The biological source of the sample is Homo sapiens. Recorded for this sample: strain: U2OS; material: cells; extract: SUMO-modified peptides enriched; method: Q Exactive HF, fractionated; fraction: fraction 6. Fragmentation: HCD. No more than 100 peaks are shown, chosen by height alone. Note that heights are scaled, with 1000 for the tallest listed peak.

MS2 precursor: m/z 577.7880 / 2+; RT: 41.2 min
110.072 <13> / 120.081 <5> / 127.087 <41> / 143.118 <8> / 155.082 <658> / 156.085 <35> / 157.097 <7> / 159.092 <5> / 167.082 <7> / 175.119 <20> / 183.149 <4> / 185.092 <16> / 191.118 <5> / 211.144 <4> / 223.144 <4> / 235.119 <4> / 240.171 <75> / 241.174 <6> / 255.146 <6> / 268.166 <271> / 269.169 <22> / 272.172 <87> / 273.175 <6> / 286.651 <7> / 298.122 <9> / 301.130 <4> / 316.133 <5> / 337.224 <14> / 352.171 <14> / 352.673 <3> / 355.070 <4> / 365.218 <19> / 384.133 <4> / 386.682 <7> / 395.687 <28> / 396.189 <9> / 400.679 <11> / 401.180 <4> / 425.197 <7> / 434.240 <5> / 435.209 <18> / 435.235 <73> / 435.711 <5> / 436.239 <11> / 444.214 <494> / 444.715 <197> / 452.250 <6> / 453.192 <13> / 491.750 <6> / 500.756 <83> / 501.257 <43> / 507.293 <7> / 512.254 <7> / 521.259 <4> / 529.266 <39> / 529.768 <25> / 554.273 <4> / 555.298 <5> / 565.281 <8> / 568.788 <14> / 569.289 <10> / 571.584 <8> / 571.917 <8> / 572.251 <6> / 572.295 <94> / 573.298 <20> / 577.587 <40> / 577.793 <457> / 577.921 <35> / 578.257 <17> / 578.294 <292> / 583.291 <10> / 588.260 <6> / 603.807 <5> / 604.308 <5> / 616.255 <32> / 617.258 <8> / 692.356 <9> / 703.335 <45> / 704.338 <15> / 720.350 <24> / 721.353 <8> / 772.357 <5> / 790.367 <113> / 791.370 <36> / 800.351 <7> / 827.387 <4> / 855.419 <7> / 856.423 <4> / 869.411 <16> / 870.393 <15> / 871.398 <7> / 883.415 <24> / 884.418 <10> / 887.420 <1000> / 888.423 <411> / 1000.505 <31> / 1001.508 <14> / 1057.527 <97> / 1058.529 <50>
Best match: PGLPSMHYPR - probable, 90%
Molecular formula: C52H79N15O13S
Intensity explained: 96%
Residues whose order the peaks leave open: none
What each peak is:
110.072,Imm-H
127.087,a2
155.082,b2
156.085,b2 iso1
157.097,internal PS-CO
167.082,internal PS-H2O
175.119,y1
183.149,internal LP-CO
185.092,internal PS
211.144,internal LP
240.171,a3
241.174,a3 iso1
255.146,y2-NH3
268.166,b3
269.169,b3 iso1
272.172,y2
273.175,y2 iso1
298.122,internal PSM-H2O
301.130,internal HY
316.133,internal PSM
337.224,a4
352.171,y5^2
352.673,y5^2 iso1
365.218,b4
386.682,y6-H2O^2
395.687,y6^2
396.189,y6^2 iso1
434.240,b5-H2O
435.209,y7-H2O^2
435.235,y3
435.711,y7-H2O^2 iso1
436.239,y3 iso1
444.214,y7^2
444.715,y7^2 iso1
452.250,b5
453.192,internal PSMH
491.750,y8-H2O^2
500.756,y8^2
501.257,y8^2 iso1
529.266,y9^2
529.768,y9^2 iso1
555.298,a6
565.281,b6-H2O
568.788,precursor-H2O^2
569.289,precursor-H2O^2 iso1
572.295,y4
573.298,y4 iso1
577.793,precursor^2
578.294,precursor^2 iso1
583.291,b6
616.255,internal PSMHY
617.258,internal PSMHY iso1
692.356,a7
703.335,y5
704.338,y5 iso1
720.350,b7
721.353,b7 iso1
772.357,y6-H2O
790.367,y6
791.370,y6 iso1
855.419,a8
856.423,a8 iso1
869.411,y7-H2O
870.393,y7-NH3
871.398,y7-NH3 iso1
883.415,b8
884.418,b8 iso1
887.420,y7
888.423,y7 iso1
1000.505,y8
1001.508,y8 iso1
1057.527,y9
1058.529,y9 iso1